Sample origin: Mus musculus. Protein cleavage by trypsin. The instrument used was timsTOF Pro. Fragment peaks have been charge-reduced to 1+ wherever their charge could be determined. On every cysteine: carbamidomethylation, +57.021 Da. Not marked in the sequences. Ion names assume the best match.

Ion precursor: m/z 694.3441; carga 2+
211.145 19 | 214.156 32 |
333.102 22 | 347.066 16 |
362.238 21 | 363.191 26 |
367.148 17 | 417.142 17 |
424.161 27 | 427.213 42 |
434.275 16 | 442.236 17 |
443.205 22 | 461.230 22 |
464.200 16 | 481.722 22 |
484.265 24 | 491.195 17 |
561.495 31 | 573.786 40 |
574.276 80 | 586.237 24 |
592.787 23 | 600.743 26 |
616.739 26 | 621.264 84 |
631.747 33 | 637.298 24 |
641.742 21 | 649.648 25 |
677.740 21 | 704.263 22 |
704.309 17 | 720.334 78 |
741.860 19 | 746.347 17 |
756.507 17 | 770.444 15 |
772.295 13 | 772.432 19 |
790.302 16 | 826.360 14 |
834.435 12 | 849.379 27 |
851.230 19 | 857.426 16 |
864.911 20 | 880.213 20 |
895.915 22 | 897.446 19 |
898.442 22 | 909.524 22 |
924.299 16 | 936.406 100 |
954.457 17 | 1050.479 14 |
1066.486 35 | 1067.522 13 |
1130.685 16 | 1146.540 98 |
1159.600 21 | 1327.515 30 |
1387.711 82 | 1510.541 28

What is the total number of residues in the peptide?
Number of residues: 12.

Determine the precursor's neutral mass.
From (m/z − 1.00728) × 2 we get 1386.674 Da.

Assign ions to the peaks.
| m/z | ion |
|---|---|
| 461.230 | y4 |
| 621.264 | y5 |
| 720.334 | y6 |
| 849.379 | y7 |
| 936.406 | y8 |
| 1146.540 | y10 |
| 434.275 | b4-H2O |
| 214.156 | a2 |

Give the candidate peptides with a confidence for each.
QIPLSEVCEGQK
Certainty: 99%

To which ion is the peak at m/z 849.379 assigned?
m/z 849.379 is labelled y7, which refers to the last 7 residues (EVCEGQK), charge 1+.

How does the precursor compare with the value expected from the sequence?
That is an error of -5.5 ppm, since the calculated m/z is 694.3479.

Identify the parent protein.
Fibrous sheath-interacting protein 2 (Fsip2, A2ARZ3), residues 3381 to 3392.